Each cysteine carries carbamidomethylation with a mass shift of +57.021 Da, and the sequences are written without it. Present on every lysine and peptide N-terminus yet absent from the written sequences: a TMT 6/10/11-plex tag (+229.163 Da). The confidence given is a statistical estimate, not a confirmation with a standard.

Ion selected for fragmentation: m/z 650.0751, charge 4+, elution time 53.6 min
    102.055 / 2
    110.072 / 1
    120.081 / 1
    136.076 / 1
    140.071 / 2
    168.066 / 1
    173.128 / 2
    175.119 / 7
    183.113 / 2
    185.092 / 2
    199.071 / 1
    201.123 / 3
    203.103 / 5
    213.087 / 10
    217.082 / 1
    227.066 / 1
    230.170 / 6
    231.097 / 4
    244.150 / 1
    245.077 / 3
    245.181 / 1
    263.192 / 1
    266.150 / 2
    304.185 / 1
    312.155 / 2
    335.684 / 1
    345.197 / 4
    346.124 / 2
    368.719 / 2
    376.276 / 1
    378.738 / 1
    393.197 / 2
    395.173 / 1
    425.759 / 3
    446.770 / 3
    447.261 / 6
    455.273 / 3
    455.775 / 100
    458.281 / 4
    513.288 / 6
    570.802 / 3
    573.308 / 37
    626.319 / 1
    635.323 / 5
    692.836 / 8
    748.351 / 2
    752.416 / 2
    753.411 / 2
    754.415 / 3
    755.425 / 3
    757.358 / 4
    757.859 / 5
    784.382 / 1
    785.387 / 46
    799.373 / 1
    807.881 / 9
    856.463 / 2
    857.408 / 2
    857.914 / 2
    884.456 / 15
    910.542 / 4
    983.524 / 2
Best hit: DLDPDVVTEDEDDPGSHKR (0.90)
Modifications: only the fixed ones
Precursor mass error: +2.1 ppm
Bond coverage: 14 of 18
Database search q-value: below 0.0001
Protein match: Bromodomain adjacent to zinc finger domain protein 1A (Baz1a, O88379)
Species: Mus musculus
Precursor neutral mass: 2596.271 Da
Order not fixed by the main ion series: P4-D5, P14-G15, S16-K18
Peak labels:
102.06 imm. E
110.07 imm. H
173.13 int. VT-CO
175.12 y(1)
183.11 int. VT-H2O
185.09 int. DP-CO
201.12 int. VT
203.10 int. TE-CO
213.09 int. DP
217.08 int. ED-CO
227.07 int. ED-H2O
230.17 tag ion
231.10 int. TE
245.08 int. ED
304.19 y(6)^3+
312.16 int. PDV
345.20 b(1)
346.12 int. TED
378.74 y(4)^2+
446.77 y(6)-H2O^2+
447.26 y(6)-NH3^2+
455.78 y(6)^2+
458.28 b(2)
513.29 y(7)^2+
570.80 y(8)^2+
573.31 b(3)
626.32 y(9)-H2O^2+
635.32 y(9)^2+
692.84 y(10)^2+
748.35 y(11)-H2O^2+
757.36 y(11)^2+
757.86 y(11)^2+ M+1
785.39 b(5)
799.37 y(12)-NH3^2+
807.88 y(12)^2+
856.46 a(6)
857.41 y(13)^2+
857.91 y(13)^2+ M+1
884.46 b(6)
910.54 y(6)
983.52 b(7)

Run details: The sample was prepared from Mus musculus. Streptavidin pull-down of p110δ-AviTag or control from lysates; in-gel trypsin digestion; TMT10plex labelling; high-pH reversed-phase fractionation; nLC-MS/MS on Q Exactive Plus with HCD. Sample details: material: CD4+ T cell blasts; extract: streptavidin affinity purification; mixed: p110δ-AviTag vs control pull-down, unstimulated vs TCR-stimulated. Digestion: trypsin. Spectra were acquired by HCD fragmentation; the instrument was Q Exactive Plus.